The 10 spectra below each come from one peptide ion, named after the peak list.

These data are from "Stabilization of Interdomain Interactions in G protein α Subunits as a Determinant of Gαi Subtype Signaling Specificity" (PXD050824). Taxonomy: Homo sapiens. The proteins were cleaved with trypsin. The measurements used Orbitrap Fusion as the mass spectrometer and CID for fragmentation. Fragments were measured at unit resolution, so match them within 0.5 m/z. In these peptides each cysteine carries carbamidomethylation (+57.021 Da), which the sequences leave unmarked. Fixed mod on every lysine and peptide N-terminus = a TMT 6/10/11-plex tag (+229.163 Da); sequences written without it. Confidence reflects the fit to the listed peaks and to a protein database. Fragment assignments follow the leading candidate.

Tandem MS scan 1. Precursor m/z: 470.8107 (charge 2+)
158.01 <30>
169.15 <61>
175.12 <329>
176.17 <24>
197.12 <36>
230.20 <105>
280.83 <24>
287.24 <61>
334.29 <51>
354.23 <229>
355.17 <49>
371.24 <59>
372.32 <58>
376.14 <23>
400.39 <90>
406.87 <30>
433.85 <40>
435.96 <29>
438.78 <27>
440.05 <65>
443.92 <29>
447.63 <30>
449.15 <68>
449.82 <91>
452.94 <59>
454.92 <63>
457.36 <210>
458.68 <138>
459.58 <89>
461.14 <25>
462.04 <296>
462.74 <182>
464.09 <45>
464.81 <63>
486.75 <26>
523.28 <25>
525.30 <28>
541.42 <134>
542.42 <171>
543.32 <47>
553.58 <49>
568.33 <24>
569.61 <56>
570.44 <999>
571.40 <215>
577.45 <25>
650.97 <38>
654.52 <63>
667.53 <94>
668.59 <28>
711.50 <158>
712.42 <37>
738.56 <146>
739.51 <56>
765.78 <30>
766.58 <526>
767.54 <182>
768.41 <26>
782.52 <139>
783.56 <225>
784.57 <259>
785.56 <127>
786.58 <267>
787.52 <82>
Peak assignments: y1 = 175.12; b1 = 287.24; y3-17 = 354.23; y3-17 isotope = 355.17; y3 = 371.24; b2 = 400.39; b3 = 457.36; parent-18^2 = 462.04; y5 = 541.42; a4 = 542.42; b4 = 570.44; b4 isotope = 571.40; y6 = 654.52; b5 = 667.53; b5 isotope = 668.59; a6 = 738.56; b6 = 766.58; b6 isotope = 767.54
Rank 1: GLGLPVR
Confidence in the match: very strong, 99%
Chemical formula: C40[13C]4H78N11[15N]O10
Bond coverage: 6 of 6
Protein match: Reduced folate transporter (SLC19A1, P41440)
Taxon: Homo sapiens
Order not fixed by the main ion series: none

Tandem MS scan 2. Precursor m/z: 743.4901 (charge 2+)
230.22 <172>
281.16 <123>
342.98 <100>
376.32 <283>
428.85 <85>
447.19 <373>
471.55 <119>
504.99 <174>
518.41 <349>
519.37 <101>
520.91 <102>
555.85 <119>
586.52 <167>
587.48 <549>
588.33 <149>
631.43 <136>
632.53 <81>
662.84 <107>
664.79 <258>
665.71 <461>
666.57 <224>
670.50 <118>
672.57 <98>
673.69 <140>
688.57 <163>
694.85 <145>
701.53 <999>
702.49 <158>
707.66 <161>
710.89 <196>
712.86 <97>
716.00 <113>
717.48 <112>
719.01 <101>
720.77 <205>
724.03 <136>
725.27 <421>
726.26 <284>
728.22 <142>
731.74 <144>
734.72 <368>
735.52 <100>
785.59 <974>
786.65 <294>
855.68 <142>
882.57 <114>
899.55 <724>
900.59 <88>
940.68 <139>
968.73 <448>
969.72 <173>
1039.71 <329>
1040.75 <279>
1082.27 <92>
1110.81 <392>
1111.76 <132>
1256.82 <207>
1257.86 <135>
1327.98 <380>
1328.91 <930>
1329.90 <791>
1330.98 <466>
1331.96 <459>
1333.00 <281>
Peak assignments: y1 = 376.32; y2 = 447.19; y3 = 518.41; y3 isotope = 519.37; b1 = 587.48; b1 isotope = 588.33; y4 = 631.43; y5-18 = 670.50; y5 = 688.57; b2 = 701.53; b2 isotope = 702.49; parent-18^2 = 734.72; y6 = 785.59; y6 isotope = 786.65; b4 = 855.68; y7-17 = 882.57; y7 = 899.55; y7 isotope = 900.59; a5 = 940.68; b5 = 968.73; b5 isotope = 969.72; b6 = 1039.71; b7 = 1110.81; b7 isotope = 1111.76
Rank 1: KNPGIAAK
Confidence in the match: very strong, 99%
Chemical formula: C59[13C]12H123N14[15N]3O16
Bond coverage: 7 of 7
Protein match: PALM2-AKAP2 fusion protein (PALM2AKAP2, Q9Y2D5)
Taxon: Homo sapiens
Order not fixed by the main ion series: none

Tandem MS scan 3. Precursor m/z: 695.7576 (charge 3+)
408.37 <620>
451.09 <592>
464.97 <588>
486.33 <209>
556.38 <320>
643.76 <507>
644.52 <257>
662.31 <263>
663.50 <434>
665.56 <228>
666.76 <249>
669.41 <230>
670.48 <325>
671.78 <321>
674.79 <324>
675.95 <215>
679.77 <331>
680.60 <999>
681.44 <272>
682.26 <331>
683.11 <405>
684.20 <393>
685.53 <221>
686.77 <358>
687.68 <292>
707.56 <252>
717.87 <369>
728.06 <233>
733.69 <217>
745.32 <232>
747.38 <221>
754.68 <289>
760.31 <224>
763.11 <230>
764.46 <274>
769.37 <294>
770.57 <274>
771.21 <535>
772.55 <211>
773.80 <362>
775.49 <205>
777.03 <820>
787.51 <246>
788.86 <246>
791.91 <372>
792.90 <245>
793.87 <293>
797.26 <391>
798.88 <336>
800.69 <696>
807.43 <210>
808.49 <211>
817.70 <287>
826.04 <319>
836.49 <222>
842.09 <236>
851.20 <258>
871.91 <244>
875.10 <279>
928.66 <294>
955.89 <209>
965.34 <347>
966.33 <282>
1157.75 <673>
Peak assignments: b3^2 = 408.37; b4^2 = 464.97; y4 = 486.33; b7^2 = 643.76; a3 = 787.51; b10^2 = 800.69; b11-18^2 = 842.09; b11^2 = 851.20; b4 = 928.66; y10 = 1157.75
Rank 1: KNNLPFLTNVTLPR
Confidence in the match: strong, 90%
Chemical formula: C90[13C]8H163N23[15N]2O24
Bond coverage: 5 of 13
Protein match: Acyl-CoA:lysophosphatidylglycerol acyltransferase 1 (LPGAT1, Q92604)
Taxon: Homo sapiens
Order not fixed by the main ion series: K1-N3, P5-L7, T8-V10, L12-R14

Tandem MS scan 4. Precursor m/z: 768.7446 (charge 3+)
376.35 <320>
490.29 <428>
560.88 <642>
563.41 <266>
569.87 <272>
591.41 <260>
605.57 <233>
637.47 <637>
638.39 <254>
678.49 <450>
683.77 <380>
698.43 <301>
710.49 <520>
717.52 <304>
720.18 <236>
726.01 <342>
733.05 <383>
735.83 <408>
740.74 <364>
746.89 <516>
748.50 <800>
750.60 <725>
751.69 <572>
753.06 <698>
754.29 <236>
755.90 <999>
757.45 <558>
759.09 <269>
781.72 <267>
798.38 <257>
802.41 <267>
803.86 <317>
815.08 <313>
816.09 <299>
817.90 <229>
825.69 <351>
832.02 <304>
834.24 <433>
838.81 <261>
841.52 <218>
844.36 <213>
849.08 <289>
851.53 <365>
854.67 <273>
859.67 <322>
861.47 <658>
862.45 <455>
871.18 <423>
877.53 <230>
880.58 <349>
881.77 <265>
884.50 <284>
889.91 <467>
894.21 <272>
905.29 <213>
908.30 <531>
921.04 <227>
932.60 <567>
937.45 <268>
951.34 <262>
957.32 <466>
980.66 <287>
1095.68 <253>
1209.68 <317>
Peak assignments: y1 = 376.35; y2 = 490.29; b9-18^2 = 560.88; b3 = 563.41; b9^2 = 569.87; b10^2 = 605.57; y3 = 637.47; y3 isotope = 638.39; b4 = 710.49; y13^2 = 798.38; y5 = 861.47; y5 isotope = 862.45; b6 = 880.58; b15^2 = 908.30; y15^2 = 921.04; y6 = 932.60; b7 = 937.45; y7 = 1095.68; b10 = 1209.68
Rank 1: YAVFGLGNSAYASHFNK
Confidence in the match: very strong, 99%
Chemical formula: C102[13C]8H160N24[15N]2O28
Bond coverage: 12 of 16
Protein match: S-adenosyl-L-methionine-dependent tRNA 4-demethylwyosine synthase TYW1 (TYW1, Q9NV66)
Taxon: Homo sapiens
Order not fixed by the main ion series: Y1-A2, G5-L6, N8-S9, S13-H14

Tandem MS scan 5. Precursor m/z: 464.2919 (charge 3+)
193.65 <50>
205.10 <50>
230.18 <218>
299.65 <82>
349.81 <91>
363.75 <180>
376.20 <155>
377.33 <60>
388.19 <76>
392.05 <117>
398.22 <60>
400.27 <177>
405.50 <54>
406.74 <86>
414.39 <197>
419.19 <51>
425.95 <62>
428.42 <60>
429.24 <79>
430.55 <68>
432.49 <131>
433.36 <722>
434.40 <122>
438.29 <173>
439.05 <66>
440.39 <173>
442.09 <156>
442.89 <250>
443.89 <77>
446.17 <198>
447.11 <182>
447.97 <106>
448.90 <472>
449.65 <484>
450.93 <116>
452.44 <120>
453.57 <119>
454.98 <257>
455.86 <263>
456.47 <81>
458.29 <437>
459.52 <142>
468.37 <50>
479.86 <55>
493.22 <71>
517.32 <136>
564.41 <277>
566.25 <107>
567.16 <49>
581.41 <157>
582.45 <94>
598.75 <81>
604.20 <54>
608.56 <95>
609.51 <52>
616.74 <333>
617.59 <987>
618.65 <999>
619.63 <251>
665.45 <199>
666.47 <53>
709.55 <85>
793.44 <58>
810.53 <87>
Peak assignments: b1^2 = 193.65; b4^2 = 363.75; y1 = 376.20; b5^2 = 414.39; y2 = 433.36; y2 isotope = 434.40; parent-18^3 = 458.29; b2-17 = 468.37; b6^2 = 479.86; y3 = 564.41; b3-17 = 581.41; y4 = 665.45; y4 isotope = 666.47; y5 = 793.44
Rank 1: RVIQTMGK
Confidence in the match: very strong, 99%
Chemical formula: C55[13C]8H113N15[15N]2O15S
Bond coverage: 6 of 7
Order not fixed by the main ion series: V2-I3

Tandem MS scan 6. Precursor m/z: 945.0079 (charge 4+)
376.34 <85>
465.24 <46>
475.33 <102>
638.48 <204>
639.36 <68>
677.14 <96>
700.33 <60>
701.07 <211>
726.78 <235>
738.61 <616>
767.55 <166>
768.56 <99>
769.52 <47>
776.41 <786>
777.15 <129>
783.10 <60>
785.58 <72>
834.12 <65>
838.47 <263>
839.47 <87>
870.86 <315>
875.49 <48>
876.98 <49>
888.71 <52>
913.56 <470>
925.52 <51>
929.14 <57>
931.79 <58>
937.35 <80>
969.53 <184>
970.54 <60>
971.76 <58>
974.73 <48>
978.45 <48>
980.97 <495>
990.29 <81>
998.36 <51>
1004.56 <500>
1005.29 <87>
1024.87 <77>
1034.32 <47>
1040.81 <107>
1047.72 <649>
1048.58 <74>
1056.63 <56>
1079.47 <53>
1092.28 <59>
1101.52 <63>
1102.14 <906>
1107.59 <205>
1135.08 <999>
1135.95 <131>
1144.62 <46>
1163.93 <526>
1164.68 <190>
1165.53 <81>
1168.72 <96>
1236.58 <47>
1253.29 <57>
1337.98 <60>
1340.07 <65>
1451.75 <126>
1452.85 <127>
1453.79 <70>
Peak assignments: y1 = 376.34; y2 = 475.33; y3 = 638.48; y3 isotope = 639.36; b14^3 = 677.14; b15^3 = 701.07; b16^3 = 738.61; y4 = 767.55; y4 isotope = 768.56; b17^3 = 776.41; y13^2 = 783.10; y5 = 838.47; b20^3 = 870.86; b6 = 875.49; b22^3 = 913.56; y6 = 969.53; y6 isotope = 970.54; b24^3 = 980.97; b25^3 = 1004.56; b16^2 = 1107.59; b28^3 = 1135.08; b17^2 = 1163.93; y9 = 1168.72; y12 = 1451.75; y12 isotope = 1452.85
Rank 1: TLTSQDDKPLNYGHALLPGEGAAMAEYVK
Confidence in the match: very strong, 99%
Chemical formula: C160[13C]12H273N38[15N]3O51S
Bond coverage: 13 of 28
Protein match: NF-kappa-B-activating protein (NKAP, Q8N5F7)
Taxon: Homo sapiens
Order not fixed by the main ion series: T1-D6, D7-H14, P18-E20, G21-A22

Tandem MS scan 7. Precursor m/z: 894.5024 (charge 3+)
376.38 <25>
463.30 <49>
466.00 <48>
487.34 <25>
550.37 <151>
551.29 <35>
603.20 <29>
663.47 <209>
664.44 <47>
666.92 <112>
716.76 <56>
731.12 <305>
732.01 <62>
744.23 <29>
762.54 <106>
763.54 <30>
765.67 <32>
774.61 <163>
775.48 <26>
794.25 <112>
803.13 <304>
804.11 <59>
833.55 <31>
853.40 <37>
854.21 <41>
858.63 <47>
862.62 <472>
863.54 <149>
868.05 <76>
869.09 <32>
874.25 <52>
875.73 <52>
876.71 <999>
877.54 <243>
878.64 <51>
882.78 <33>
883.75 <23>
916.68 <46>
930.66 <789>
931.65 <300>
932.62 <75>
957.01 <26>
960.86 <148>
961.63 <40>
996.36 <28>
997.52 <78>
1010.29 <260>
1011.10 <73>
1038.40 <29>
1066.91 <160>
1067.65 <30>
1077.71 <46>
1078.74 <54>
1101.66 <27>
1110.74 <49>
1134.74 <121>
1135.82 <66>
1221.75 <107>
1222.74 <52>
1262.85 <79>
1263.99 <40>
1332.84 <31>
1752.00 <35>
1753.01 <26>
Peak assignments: y1 = 376.38; y2 = 463.30; y7^2 = 466.00; b5^2 = 487.34; y3 = 550.37; y3 isotope = 551.29; y4 = 663.47; y4 isotope = 664.44; b8^2 or y11-17^2 = 666.92; b9^2 = 731.12; y5 = 762.54; y5 isotope = 763.54; b10^2 = 774.61; b11-18^2 = 794.25; b11^2 = 803.13; y6 = 833.55; a4 = 858.63; b12^2 = 876.71; y7 = 930.66; y7 isotope = 931.65; b14^2 = 960.86; b15^2 = 1010.29; b16^2 = 1066.91; y8 = 1077.71; y9 = 1134.74; y9 isotope = 1135.82; y10 = 1221.75; y10 isotope = 1222.74; b8 = 1332.84; b12 = 1752.00; b12 isotope = 1753.01
Rank 1: KEGLSACQQSGFPAVLSSK
Confidence in the match: very strong, 99%
Chemical formula: C109[13C]12H200N27[15N]3O35S
Bond coverage: 12 of 18
Protein match: Cell division cycle-associated protein 2 (CDCA2, Q69YH5)
Taxon: Homo sapiens
Order not fixed by the main ion series: K1-S5, A6-Q8

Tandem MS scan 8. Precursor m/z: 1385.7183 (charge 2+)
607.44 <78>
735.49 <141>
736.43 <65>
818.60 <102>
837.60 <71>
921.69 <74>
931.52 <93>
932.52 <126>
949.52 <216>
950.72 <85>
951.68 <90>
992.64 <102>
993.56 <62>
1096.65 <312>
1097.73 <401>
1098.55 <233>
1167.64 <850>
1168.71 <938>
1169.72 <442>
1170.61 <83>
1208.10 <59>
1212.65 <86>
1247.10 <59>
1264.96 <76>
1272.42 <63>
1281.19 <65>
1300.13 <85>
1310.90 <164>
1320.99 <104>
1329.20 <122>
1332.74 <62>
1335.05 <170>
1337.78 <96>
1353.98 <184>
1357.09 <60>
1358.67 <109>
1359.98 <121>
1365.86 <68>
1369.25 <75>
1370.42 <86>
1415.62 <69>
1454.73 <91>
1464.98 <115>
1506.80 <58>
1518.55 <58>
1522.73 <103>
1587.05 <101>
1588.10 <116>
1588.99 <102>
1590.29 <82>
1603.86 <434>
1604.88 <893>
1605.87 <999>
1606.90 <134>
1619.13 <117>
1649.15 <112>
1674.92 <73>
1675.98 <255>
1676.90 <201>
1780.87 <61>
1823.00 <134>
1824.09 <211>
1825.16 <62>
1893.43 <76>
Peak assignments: b3 = 607.44; b4 = 735.49; b4 isotope = 736.43; b5-18 = 818.60; a6 = 921.69; b6-18 = 931.52; b6-17 = 932.52; b6 = 949.52; y6 = 992.64; y6 isotope = 993.56; b7 = 1096.65; b8 = 1167.64; y11 = 1506.80; y12 = 1603.86; y13 = 1674.92
Rank 1: FMVQTIFAPPNTSDMEAVWK
Confidence in the match: strong, 90%
Chemical formula: C122[13C]8H198N26[15N]2O34S2
Bond coverage: 7 of 19
Protein match: Vesicle-associated membrane protein-associated protein A (VAPA, Q9P0L0)
Taxon: Homo sapiens
Order not fixed by the main ion series: F1-V3, T5-I6, P10-D14, M15-K20

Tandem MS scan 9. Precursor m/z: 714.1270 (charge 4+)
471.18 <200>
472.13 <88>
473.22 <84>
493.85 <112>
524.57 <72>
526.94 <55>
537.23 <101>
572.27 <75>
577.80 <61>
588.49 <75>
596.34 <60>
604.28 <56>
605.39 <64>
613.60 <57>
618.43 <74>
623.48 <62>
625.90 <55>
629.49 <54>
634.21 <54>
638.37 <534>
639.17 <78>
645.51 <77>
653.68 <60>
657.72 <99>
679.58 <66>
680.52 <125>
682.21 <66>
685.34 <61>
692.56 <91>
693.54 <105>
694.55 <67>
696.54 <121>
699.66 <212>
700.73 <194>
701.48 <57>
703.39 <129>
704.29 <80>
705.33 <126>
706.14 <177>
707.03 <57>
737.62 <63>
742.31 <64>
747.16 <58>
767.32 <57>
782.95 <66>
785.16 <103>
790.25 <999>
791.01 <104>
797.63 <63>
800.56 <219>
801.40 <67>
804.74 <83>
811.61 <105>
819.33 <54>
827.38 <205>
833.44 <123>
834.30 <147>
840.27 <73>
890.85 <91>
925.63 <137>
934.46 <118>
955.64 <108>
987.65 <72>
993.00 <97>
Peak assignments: b2 = 471.18; a3 = 572.27; b9^2 = 638.37; y13^2 = 657.72; y14^2 = 706.14; y16^2 = 790.25; b5 = 800.56; b5 isotope = 801.40; y17^2 = 833.44; y18^2 = 890.85; y9 or y19^2 = 934.46
Rank 1: QLESLWSDSPAPPGPQAGPPSRPPR
Confidence in the match: strong, 90%
Chemical formula: C124[13C]4H198N35[15N]O38
Bond coverage: 7 of 24
Protein match: RelA-associated inhibitor (PPP1R13L, Q8WUF5)
Taxon: Homo sapiens
Order not fixed by the main ion series: Q1-L2, E3-L5, W6-S7, P10-A11, P13-R25

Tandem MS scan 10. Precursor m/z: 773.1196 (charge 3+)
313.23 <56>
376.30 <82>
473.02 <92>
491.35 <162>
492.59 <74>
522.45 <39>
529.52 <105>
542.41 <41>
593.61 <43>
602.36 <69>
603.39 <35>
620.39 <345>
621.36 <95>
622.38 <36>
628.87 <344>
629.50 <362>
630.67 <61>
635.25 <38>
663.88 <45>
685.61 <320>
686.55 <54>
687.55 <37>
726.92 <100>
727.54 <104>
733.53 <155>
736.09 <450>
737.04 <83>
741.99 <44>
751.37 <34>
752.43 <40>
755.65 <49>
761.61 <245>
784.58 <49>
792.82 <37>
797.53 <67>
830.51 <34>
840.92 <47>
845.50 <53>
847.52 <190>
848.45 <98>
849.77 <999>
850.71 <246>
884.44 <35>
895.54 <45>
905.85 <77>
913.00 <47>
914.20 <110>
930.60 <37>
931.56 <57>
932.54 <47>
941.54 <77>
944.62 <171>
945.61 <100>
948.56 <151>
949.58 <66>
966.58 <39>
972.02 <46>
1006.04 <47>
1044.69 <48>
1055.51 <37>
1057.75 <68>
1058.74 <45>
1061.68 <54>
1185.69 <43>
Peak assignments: y1 = 376.30; b6^2 = 473.02; y2 = 491.35; b7^2 = 529.52; y3-18 = 602.36; y3 = 620.39; y3 isotope = 621.36; b9^2 = 628.87; b10^2 = 685.61; b11-18^2 = 726.92; y4 = 733.53; b11^2 = 736.09; y5-17 = 830.51; b5 = 845.50; y5 = 847.52; y5 isotope = 848.45; b13^2 = 849.77; b14^2 = 914.20; y6-18 = 930.60; y6-17 = 931.56; b6 = 944.62; b6 isotope = 945.61; y6 = 948.56; y6 isotope = 949.58; b7 = 1057.75; b7 isotope = 1058.74; y7 = 1061.68; b8 = 1185.69
Rank 1: YELPLVIQALTNIEDK
Confidence in the match: very strong, 99%
Chemical formula: C101[13C]8H179N21[15N]2O31
Bond coverage: 11 of 15
Protein match: Sodium-coupled neutral amino acid symporter 2 (SLC38A2, Q96QD8)
Taxon: Homo sapiens
Order not fixed by the main ion series: Y1-L5